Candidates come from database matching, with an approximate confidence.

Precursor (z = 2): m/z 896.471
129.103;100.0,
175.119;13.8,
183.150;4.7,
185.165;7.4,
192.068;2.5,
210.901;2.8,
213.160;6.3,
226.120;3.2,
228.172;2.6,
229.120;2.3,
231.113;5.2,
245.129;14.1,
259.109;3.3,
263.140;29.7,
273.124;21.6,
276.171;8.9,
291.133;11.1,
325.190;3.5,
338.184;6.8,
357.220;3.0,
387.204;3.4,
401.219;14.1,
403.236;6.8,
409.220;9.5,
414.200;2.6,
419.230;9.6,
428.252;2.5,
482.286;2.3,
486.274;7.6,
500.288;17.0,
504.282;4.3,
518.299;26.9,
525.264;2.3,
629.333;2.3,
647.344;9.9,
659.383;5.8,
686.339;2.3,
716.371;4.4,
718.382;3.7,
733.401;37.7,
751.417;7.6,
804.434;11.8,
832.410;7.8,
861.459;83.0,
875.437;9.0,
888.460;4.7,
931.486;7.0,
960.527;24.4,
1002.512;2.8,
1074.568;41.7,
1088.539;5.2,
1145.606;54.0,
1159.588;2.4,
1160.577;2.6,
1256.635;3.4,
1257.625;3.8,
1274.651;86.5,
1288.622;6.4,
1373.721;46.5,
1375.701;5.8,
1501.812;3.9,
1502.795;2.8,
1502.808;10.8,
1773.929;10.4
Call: E[Methyl]FKVEANVGAPQVAYR (fairly high)
Formula: C81H126N22O24; Calculated monoisotopic mass: 1790.9315 Da; Cleavages seen: 12 of 15; Neutral mass: 1790.927 Da
Assigned peaks: 1274.651 [y12]; 861.459 [y8]; 1145.606 [y11]; 1373.721 [y13]; 1074.568 [y10]; 733.401 [y6]; 263.140 [a2]; 518.299 [b4]; 960.527 [y9]; 273.124 [b2-H2O]; 500.288 [b4-H2O]; 401.219 [b3-H2O]; 175.119 [y1]; 804.434 [y7]; 291.133 [b2]; 647.344 [b5]; 419.230 [b3]; 409.220 [y3]; 276.171 [int FK]; 751.417 [y14++]; 931.486 [b8]; 338.184 [y2]; 716.371 [y6-NH3]; 504.282 [int FKVE]; 1501.812 [y14]; 1257.625 [y12-NH3]; 718.382 [b6]; 325.190 [int PQV]; 1256.635 [y12-H2O]; 226.120 [int PQ]; 414.200 [int VEAN]; 228.172 [int KV]; 428.252 [int KVEA]; 629.333 [b5-H2O]; 229.120 [int VE]

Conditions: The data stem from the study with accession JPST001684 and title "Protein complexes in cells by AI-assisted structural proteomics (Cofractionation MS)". Organism: Bacillus subtilis subsp. subtilis str. 168. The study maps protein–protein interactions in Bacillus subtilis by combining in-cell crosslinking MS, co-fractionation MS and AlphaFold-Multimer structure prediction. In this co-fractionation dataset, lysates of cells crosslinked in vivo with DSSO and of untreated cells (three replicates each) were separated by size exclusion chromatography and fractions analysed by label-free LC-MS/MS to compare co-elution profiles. Recorded for this sample: strain: 168. The protease here was trypsin. Acquisition was done on Q Exactive.